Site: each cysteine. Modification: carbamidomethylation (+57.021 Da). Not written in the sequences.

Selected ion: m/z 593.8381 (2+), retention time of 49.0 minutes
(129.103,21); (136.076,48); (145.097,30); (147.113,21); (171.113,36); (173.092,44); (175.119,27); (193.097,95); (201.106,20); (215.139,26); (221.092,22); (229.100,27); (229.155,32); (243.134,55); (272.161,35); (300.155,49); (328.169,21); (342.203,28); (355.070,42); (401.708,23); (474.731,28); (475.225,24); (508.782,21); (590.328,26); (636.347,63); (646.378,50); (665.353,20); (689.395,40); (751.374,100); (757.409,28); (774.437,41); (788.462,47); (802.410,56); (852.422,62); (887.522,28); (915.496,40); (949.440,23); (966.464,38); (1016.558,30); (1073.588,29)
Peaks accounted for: y1 +K at 147.11, y6 at 646.38, y7 +Q at 774.44, y8 +I at 887.52, y9 +E at 1016.56, y9^2+ at 508.78, y10 +G at 1073.59, b2 +LG at 171.11, b3 +E at 300.16, y1-18 at 129.10, y7-17 at 757.41, a3 at 272.16
Peptide candidates:
1. LGEIQGEVTLK | 0.99
Molecular formula: C52H91N13O18
Calculated mass: 1185.6605 Da
Bond coverage: 6 of 10
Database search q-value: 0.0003
Precursor neutral mass: 1185.662 Da
Probable second peptide in the scan: GYNTDGSGFLR, charge 2, m/z 593.78; its peaks: y1 at 175.12, b2 at 221.09, y6 at 636.35, y7 at 751.37, y8 at 852.42, y9 at 966.46

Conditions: Origin (species): Moorella thermoacetica ATCC 39073. The protease here was trypsin. Fragmentation: HCD; instrument: Orbitrap Fusion Lumos.